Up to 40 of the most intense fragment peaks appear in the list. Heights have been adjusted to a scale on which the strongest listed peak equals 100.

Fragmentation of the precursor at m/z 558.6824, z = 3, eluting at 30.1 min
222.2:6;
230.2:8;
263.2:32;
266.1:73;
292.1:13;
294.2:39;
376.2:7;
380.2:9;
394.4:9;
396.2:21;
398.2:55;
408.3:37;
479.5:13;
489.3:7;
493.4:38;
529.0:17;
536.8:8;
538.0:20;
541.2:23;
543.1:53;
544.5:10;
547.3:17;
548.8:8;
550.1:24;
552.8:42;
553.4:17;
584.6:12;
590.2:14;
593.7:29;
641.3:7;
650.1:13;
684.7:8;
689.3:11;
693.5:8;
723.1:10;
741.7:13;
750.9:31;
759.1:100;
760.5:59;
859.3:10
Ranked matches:
  [+229.1629]-K[+229.1629]VEK[+42.0106]VTISNR: 99%
PTMs: a TMT 6/10/11-plex tag on the N-terminus, a TMT 6/10/11-plex tag on K1 and acetylation on K4
Formula: C68[13C]8H134N18[15N]2O21
Theoretical neutral mass: 1673.0241 Da
Bonds covered: 8 of 9
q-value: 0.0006
Stretches of unproven order: V2-E3
What each peak is: b1++ at 294.2; y3 at 376.2; b6+++ at 396.2; b3++ at 408.3; y4 at 489.3; b4++ at 493.4; b5++ at 543.1; y9++ at 544.5; parent-H2O+++ at 552.8; b6-H2O++ at 584.6; y5 at 590.2; b6++ at 593.7; b7++ at 650.1; b8-H2O++ at 684.7; y6 at 689.3; b8++ at 693.5; b9-H2O++ at 741.7; b9++ at 750.9; y7 at 859.3

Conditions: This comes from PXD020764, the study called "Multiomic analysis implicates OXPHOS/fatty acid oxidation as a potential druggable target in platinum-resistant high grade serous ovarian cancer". Species: Homo sapiens. Recorded for this sample: material: cells; health: high grade serous ovarian cancer; extract: acetyl-lysine peptide enrichment (acetylome); multiplexed conditions: cell line pairs (platinum-sensitive and resistant), carboplatin 8 h, 24 h or vehicle, plus bridge channel. The protease used was trypsin. Fragmentation was carried out by CID, with Orbitrap Fusion as the instrument. Low-resolution MS/MS; allow 0.5 m/z on fragment masses.